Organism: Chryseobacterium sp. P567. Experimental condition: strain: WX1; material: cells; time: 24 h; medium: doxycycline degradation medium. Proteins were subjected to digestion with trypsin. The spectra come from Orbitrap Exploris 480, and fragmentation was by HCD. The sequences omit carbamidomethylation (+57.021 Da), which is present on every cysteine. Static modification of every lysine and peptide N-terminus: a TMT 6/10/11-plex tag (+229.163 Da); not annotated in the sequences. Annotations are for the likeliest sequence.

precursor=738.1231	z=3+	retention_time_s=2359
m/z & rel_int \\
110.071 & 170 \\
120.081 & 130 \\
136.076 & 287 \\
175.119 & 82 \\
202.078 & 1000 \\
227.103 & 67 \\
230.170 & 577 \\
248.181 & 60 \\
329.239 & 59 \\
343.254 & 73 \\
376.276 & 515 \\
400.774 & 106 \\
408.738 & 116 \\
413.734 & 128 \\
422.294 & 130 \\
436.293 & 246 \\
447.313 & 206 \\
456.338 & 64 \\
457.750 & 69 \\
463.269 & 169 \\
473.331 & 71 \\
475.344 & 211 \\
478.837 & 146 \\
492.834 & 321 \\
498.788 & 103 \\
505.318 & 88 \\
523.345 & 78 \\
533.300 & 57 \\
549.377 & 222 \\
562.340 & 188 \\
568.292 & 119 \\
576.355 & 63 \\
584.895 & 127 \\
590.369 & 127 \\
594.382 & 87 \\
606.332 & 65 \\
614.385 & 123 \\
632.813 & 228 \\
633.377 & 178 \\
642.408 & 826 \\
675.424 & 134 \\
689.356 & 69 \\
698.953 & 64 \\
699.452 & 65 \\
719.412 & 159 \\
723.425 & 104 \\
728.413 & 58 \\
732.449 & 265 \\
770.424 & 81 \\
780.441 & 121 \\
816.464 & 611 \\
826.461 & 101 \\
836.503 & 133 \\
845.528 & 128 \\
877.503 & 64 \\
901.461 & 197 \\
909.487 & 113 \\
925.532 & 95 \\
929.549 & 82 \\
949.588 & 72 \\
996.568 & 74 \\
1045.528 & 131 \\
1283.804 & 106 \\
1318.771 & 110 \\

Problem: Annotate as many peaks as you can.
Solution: 642.408 b8++, 816.464 y5, 230.170 whole tag, 376.276 y1, 492.834 b5++, 732.449 precursor-NH3+++, 436.293 b4++, 549.377 b6++, 475.344 y2, 719.412 y4, 590.369 y3, 584.895 b7++, 408.738 y5++, 400.774 b3++, 1283.804 b8, 929.549 y6, 699.452 b9++ M+1, 606.332 y9-NH3++, 698.953 b9++

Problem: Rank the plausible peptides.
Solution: KVNAILADLPEDVK
P(correct): 99%
Could also be: none

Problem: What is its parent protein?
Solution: Efflux RND transporter permease subunit (EU348_15835, A0A411DQD1, Chryseobacterium indologenes), residues 111 to 124.